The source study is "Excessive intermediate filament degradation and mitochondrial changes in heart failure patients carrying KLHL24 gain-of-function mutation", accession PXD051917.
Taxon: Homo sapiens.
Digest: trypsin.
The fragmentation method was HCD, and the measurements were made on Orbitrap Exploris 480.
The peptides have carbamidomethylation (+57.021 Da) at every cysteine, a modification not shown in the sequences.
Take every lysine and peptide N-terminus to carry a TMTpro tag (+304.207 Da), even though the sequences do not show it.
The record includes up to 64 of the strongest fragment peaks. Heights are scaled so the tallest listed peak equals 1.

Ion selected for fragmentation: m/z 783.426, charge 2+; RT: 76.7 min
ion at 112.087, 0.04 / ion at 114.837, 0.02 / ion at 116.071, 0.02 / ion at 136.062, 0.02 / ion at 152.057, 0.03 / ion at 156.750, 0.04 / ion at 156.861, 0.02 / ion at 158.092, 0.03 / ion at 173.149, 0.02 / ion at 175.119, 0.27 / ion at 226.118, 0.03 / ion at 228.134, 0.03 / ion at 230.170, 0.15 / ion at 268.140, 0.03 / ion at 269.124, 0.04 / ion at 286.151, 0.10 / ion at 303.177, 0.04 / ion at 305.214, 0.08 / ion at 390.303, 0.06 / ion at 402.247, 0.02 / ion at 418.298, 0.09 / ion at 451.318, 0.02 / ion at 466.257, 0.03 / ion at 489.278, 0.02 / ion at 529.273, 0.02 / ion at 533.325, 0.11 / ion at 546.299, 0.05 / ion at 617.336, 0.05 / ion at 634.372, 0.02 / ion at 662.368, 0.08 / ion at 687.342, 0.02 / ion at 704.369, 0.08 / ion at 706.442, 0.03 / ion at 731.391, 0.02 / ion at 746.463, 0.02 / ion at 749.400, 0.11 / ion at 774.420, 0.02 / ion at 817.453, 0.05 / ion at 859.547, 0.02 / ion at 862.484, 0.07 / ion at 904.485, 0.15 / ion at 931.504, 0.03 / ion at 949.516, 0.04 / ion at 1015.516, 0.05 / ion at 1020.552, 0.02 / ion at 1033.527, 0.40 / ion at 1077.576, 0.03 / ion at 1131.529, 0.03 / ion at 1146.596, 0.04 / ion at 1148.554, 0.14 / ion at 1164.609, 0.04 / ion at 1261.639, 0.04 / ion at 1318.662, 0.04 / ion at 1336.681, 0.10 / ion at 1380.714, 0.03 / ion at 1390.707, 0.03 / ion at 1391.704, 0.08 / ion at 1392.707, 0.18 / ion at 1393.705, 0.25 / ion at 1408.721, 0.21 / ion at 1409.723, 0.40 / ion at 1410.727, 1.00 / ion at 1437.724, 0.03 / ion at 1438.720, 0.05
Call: LDESLSAGSVQR, firm
Monoisotopic mass: 1564.8381 Da | Intensity explained: 45% | Cleavages seen: 11 of 11 | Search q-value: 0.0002 | Protein match: Anosmin-1 (ANOS1, P23352) | Protein positions: 35-46 | Measured neutral mass: 1564.837 Da | Stretches of unproven order: none
What each peak is: 1033.527 y10, 175.119 y1, 904.485 y9, 1148.554 y11, 533.325 b2, 749.400 b4, 286.151 y2-NH3, 418.298 b1, 704.369 y7, 305.214 whole tag, 662.368 b3, 862.484 b5, 390.303 a1, 617.336 y6, 1015.516 y10-H2O, 817.453 y8, 546.299 y5, 949.516 b6, 303.177 y2, 1146.596 b9-H2O, 112.087 imm(R-NH3), 1164.609 b9, 158.092 y1-NH3, 931.504 b6-H2O, 1077.576 b8, 1131.529 y11-NH3, 228.134 int(VQ), 731.391 b4-H2O, 774.420 parent-H2O++, 402.247 y3, 529.273 y5-NH3, 687.342 y7-NH3, 634.372 a3, 1020.552 b7, 489.278 y4